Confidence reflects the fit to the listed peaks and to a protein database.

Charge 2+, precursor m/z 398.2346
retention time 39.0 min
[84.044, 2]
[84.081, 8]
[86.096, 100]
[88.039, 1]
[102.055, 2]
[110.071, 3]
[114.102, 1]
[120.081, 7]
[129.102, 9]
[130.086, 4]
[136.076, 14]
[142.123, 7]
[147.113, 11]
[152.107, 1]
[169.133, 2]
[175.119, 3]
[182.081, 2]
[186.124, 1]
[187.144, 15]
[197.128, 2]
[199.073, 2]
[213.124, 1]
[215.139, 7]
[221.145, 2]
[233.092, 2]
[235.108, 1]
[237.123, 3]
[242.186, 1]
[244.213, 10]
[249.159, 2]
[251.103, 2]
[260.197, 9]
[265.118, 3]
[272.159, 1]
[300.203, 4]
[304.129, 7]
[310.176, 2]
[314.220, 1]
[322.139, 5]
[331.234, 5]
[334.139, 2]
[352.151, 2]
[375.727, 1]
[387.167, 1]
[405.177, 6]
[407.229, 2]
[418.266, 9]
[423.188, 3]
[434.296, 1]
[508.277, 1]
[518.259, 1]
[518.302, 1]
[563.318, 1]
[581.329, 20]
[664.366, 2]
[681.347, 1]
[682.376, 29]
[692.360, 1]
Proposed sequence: ITYSALK (prob. 99%)
Modified residues: none | Calculated mass: 794.4538 Da | Precursor error: +1.1 ppm | Explained intensity: 79% | Backbone bonds with an ion: 6 of 6 | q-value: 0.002 | Source protein: Galactose/N-acetyl-D-galactosamine lectin heavy subunit 2 (hgl2, P23502) | Protein positions: 347-353 | Species: Entamoeba histolytica | Precursor neutral mass: 794.455 Da
Fragment annotation:
86.096 Imm-L/I
682.376 y6
581.329 y5
187.144 a2
136.076 Imm-Y
147.113 y1
418.266 y4
129.102 y1-18
260.197 y2
84.081 Imm-K-17
215.139 b2
304.129 internal-YSA-18
331.234 y3
322.139 internal-YSA
130.086 y1-17
237.123 internal-TY-28
265.118 internal-TY
423.188 internal-TYSA
233.092 internal-YS-18
334.139 internal-TYS-18
664.366 y6-18
352.151 internal-TYS
197.128 b2-18
251.103 internal-YS
242.186 y2-18
563.318 y5-18
518.259 b5-18
272.159 internal-SAL

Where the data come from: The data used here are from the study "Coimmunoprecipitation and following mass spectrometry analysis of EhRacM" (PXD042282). Species: Entamoeba histolytica HM-1:IMSS. Protein cleavage by trypsin. MS instrument: Orbitrap Fusion Lumos.